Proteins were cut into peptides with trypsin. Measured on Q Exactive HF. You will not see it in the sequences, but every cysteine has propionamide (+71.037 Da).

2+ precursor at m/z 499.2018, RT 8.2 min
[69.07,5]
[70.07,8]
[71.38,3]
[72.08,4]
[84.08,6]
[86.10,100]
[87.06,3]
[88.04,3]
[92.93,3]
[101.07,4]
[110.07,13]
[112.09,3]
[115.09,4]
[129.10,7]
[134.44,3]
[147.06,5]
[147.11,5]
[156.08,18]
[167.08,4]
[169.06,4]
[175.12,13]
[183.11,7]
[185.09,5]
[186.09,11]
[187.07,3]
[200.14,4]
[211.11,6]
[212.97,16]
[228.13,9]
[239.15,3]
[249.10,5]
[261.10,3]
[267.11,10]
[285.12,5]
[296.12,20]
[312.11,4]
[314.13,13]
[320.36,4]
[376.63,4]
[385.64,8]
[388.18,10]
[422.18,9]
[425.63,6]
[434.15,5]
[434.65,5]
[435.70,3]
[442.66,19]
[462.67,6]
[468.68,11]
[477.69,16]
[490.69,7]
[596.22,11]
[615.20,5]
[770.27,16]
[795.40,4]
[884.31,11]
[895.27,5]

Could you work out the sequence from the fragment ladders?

The uncharged mass of the precursor at m/z 499.2018 (2+) is 996.389 Da.

Starting from water plus a proton (19.018), the y series reads from the C-terminus:
y1 156.08: +137.06 = H
y2 285.12: +129.04 = E
y3 422.18: +137.06 = H
y4 596.22: +174.04 = C(+71.04)
y5 770.27: +174.05 = C(+71.04)
y6 884.31: +114.04 = N
Between the last y ion and the whole peptide (MH+): 113.09 = L/I

Matched to INCCHEH, 996.391 Da calc. The mass differences alone cannot distinguish L from I.

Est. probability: 99%
Matched peaks:
m/z 156.08: y1
m/z 285.12: y2
m/z 422.18: y3
m/z 596.22: y4
m/z 770.27: y5
m/z 385.64: y5++
m/z 884.31: y6
m/z 442.66: y6++
m/z 228.13: b2
m/z 267.11: y2-H2O
m/z 376.63: y5-H2O++
m/z 434.15: y6-NH3++
m/z 211.11: b2-NH3
m/z 200.14: a2
m/z 490.69: precursor-NH3++
m/z 312.11: int(CH)
m/z 615.20: int(CCHE)
m/z 86.10: imm. L/I
m/z 87.06: imm. N
m/z 110.07: imm. H